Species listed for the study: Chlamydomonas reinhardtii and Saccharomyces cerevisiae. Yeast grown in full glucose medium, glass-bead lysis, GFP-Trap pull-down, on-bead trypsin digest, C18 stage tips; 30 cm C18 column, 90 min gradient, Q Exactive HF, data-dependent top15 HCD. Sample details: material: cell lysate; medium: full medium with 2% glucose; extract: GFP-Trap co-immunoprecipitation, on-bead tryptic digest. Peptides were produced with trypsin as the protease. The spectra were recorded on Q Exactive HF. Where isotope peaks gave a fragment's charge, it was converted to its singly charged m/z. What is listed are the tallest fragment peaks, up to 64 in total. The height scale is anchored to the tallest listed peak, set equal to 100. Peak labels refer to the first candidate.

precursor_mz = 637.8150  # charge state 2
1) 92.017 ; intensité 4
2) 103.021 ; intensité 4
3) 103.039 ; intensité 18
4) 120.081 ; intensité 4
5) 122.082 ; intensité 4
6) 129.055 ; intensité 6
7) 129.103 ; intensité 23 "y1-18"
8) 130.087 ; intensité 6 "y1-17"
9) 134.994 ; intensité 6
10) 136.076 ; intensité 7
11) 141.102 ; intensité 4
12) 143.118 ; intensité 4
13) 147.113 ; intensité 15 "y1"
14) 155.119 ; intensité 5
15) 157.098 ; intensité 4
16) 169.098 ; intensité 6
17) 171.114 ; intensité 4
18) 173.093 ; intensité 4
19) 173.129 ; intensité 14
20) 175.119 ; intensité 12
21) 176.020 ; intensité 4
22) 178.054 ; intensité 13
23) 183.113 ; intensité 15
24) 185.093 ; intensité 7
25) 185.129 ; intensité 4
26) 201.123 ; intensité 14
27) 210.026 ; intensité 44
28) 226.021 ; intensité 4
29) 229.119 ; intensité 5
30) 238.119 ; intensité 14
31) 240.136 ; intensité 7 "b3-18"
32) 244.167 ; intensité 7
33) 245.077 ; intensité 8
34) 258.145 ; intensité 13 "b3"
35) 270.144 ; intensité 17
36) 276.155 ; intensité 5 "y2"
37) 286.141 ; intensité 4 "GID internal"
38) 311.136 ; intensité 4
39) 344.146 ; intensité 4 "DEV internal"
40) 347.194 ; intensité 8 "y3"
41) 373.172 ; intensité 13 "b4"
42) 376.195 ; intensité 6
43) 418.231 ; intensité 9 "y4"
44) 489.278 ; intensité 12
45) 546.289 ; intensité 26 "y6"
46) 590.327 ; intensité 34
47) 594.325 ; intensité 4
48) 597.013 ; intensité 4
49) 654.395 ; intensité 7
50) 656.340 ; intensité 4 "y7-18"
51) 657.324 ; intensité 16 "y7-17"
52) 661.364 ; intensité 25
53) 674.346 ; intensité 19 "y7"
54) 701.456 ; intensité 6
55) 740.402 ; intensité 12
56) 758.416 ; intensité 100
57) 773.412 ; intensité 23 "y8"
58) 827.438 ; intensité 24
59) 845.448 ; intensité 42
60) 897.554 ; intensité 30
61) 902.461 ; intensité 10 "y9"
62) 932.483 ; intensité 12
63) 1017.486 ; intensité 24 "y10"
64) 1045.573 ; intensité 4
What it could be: {"SGIDEVQGAAAEK": 0.99}
PTMs: none
Molecular formula: C52H87N15O22
Error: +0.3 ppm
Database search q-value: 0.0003
From protein: FAD-linked sulfhydryl oxidase ERV2 (ERV2, Q12284)
Residues: 43-55
Species: Saccharomyces cerevisiae
Observed mass: 1273.615 Da
Order taken from the database: S1-I3, G8-A9